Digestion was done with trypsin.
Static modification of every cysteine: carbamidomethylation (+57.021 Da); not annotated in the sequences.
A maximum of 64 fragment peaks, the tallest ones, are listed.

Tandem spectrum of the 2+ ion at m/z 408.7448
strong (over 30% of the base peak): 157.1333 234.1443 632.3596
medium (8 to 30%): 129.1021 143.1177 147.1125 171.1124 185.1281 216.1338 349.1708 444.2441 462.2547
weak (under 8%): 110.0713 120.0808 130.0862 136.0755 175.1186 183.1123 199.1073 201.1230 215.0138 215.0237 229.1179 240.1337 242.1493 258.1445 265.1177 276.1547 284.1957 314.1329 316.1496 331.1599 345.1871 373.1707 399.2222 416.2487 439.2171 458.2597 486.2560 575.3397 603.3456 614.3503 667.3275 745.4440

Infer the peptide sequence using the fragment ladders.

At charge 2+, a precursor m/z of 408.7448 gives a neutral mass of 815.475 Da.

Here is the y series, read from the C-terminus and starting from water plus a proton (19.018):
y1 147.1125: +128.0947 = K
y2 234.1443: +87.0318 = S
y3 349.1708: +115.0265 = D
y4 462.2547: +113.0839 = L/I
y5 575.3397: +113.0850 = L/I
y6 632.3596: +57.0199 = G
y7 745.4440: +113.0844 = L/I
Remaining mass between the last y ion and MH+: 71.04 = A

b ladder as read from the N-terminus, with a proton (1.007) as the base:
b2 185.1281: +184.1208 = tentatively A + L/I, order unknown
b3 242.1493: +57.0212 = G

Result: AIGILDSK, 815.475 Da (calculated). The steps do not tell L from I, so the letters chosen there are not shown by the ladders.

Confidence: 0.99
Explained peaks: a2 = 157.13, y6 = 632.36, y2 = 234.14, y3 = 349.17, y4 = 462.25, b2 = 185.13, y1-H2O = 129.10, internal-IG-CO = 143.12, y1 = 147.11, internal-IG = 171.11, y4-H2O = 444.24, y2-H2O = 216.13, b3 = 242.15, y1-NH3 = 130.09, internal-LD-CO = 201.12, internal-LD = 229.12, internal-LDS = 316.15, internal-IGI = 284.20, internal-GILD = 399.22, y6-H2O = 614.35, y3-H2O = 331.16, y5 = 575.34, y7 = 745.44